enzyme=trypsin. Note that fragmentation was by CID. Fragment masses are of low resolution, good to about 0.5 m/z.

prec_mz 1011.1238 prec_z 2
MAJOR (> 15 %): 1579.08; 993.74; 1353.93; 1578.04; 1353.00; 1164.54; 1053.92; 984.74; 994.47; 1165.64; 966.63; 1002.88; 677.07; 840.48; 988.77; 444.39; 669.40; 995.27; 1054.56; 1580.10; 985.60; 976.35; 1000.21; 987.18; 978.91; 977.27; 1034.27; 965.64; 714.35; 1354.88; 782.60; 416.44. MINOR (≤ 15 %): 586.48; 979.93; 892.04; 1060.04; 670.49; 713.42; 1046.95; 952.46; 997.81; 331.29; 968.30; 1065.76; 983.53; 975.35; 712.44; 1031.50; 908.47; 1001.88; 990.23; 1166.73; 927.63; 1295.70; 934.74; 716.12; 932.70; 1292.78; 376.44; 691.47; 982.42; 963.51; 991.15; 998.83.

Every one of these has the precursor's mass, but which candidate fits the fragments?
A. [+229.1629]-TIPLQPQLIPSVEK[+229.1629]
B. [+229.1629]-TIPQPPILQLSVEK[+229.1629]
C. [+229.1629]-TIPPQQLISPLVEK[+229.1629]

Candidate B.

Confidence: 0.95
Labelled peaks: y1+ at 376.44 | y4+ at 691.47 | y6+ at 932.70 | y10+ at 1353.00 | y10++ at 677.07 | y12+ at 1578.04 | b1+ at 331.29 | b2+ at 444.39 | b4+ at 669.40 | y3-H2O+ at 586.48 | a2+ at 416.44 | b4+ isotope at 670.49 | y10+ isotope at 1353.93